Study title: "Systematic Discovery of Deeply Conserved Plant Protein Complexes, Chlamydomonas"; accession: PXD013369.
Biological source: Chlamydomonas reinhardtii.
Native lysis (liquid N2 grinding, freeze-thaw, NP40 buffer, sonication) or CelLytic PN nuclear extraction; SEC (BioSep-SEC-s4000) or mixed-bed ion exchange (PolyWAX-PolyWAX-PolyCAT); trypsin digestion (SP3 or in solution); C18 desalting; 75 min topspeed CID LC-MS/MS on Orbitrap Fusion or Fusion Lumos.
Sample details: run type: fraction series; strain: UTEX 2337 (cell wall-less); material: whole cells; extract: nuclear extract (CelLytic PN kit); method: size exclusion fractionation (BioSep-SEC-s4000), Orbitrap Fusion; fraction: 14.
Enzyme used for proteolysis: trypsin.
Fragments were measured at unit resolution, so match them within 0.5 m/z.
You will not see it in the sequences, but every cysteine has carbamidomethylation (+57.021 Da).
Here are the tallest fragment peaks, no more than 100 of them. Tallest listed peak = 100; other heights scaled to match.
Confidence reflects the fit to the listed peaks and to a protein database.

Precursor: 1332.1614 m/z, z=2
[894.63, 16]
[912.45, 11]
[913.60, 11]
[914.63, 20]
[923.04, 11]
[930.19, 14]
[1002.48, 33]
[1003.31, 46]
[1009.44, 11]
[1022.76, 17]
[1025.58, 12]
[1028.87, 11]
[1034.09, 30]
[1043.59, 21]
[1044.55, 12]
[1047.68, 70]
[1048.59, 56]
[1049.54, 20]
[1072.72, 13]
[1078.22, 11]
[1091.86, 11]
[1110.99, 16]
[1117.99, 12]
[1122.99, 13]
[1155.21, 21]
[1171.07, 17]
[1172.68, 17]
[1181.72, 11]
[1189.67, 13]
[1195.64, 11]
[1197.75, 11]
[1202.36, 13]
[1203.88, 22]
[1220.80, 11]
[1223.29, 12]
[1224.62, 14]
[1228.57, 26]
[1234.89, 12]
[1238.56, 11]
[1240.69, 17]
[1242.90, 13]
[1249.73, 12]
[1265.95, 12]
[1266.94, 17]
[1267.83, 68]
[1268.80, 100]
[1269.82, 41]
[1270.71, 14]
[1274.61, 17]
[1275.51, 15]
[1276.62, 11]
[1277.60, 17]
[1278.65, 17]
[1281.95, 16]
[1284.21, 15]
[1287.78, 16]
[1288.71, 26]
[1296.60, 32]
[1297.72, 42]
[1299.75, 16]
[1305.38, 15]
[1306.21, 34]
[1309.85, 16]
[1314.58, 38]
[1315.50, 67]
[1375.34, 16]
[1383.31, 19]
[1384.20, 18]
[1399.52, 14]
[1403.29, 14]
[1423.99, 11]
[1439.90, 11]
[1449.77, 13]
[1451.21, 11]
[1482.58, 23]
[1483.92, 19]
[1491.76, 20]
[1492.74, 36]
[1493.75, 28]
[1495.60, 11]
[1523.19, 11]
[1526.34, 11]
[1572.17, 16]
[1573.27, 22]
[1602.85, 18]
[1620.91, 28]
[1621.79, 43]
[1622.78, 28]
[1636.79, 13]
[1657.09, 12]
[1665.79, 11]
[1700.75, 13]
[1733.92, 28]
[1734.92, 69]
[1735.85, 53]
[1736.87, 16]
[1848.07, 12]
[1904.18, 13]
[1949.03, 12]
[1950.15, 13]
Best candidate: ETCEPVTIIECPPM(+15.99)VVVGAVGYVK (90%)
Precursor error: +1.0 ppm; Matched intensity: 13%; Backbone bonds with an ion: 5 of 23; Neutral mass: 2662.308 Da
Fragment annotation: 912.45 (b8-18), 1025.58 (b9-18), 1043.59 (b9), 1044.55 (b9 isotope), 1072.72 (y20(2+)), 1172.68 (b10), 1267.83 (y23(2+)), 1314.58 (b11-18), 1491.76 (y14), 1620.91 (y15), 1733.92 (y16)